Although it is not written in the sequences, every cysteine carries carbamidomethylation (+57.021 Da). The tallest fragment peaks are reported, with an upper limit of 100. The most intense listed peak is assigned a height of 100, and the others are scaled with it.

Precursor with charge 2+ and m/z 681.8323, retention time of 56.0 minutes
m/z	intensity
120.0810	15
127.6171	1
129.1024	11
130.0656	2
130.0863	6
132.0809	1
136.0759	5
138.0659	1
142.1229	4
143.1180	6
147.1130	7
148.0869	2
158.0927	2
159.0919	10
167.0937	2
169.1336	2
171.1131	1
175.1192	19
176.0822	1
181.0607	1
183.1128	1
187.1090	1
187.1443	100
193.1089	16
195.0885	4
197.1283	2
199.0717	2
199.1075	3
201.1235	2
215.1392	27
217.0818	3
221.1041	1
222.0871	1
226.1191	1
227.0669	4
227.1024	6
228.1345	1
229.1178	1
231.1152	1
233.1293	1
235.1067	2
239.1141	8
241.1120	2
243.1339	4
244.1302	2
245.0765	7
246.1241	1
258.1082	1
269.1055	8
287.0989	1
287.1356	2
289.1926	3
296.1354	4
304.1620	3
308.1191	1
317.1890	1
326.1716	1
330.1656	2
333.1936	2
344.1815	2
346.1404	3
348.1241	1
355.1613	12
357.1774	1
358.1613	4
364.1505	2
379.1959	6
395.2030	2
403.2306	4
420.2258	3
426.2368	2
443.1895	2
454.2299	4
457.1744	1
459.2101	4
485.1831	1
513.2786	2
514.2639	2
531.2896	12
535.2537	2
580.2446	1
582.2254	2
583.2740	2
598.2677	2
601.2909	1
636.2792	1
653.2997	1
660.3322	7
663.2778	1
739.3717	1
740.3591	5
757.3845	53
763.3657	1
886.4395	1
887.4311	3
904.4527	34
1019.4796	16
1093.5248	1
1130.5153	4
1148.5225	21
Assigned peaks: y1 +R = 175.1192 | y2 +E = 304.1620 | y3 +V = 403.2306 | y4 +Q = 531.2896 | y5 +E = 660.3322 | y6 +P = 757.3845 | y6^2+ = 379.1959 | y7 +F = 904.4527 | y8 +D = 1019.4796 | y9 +E = 1148.5225 | b2 +TL = 215.1392 | b3 +E = 344.1815 | b4 +D = 459.2101 | y1-17 = 158.0927 | y2-17 = 287.1356 | y4-18 = 513.2786 | y4-17 = 514.2639 | y6-18 = 739.3717 | y6-17 = 740.3591 | y7-18 = 886.4395 | y7-17 = 887.4311 | y9-18 = 1130.5153 | b2-18 = 197.1283 | b3-18 = 326.1716 | a2 = 187.1443 | internal PE-28 = 199.1075 | internal VE-28 = 201.1235 | internal ED-28 = 217.0818 | internal ED-18 = 227.0669 | internal PE = 227.1024 | internal QV = 228.1345 | internal VE = 229.1178 | internal LE = 243.1339 | internal ED = 245.0765 | internal EQ = 258.1082 | internal PEQ = 355.1613 | internal EQV = 357.1774 | internal LED = 358.1613 | internal PEQV = 454.2299 | internal PEQVE = 583.2740 | immonium F = 120.0810
Peptide matches:
1. TLEDFPEQVER, 99%
Modifications: none; Elemental formula: C59H91N15O22; Monoisotopic mass: 1361.6463 Da; Precursor error: +2.7 ppm; Intensity explained: 71%; Bond coverage: 9 of 10; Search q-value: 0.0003; Source protein: Arginine--tRNA ligase (argS, Q73P28); Protein positions: 512-522; Residues whose order the peaks leave open: T1-L2
Looks chimeric with: HMSEILDDSWK (2+, m/z 680.81): y1 = 147.1130 | b2 = 269.1055 | y2 = 333.1936 | y3 = 420.2258 | b4 = 485.1831 | y4 = 535.2537 | b5 = 598.2677 | y6 = 763.3657

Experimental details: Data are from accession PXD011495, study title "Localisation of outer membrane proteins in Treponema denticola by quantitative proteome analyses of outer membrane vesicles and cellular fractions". The sample was taken from Treponema denticola ATCC 35405. Protease used: trypsin. Acquired on Q Exactive with HCD.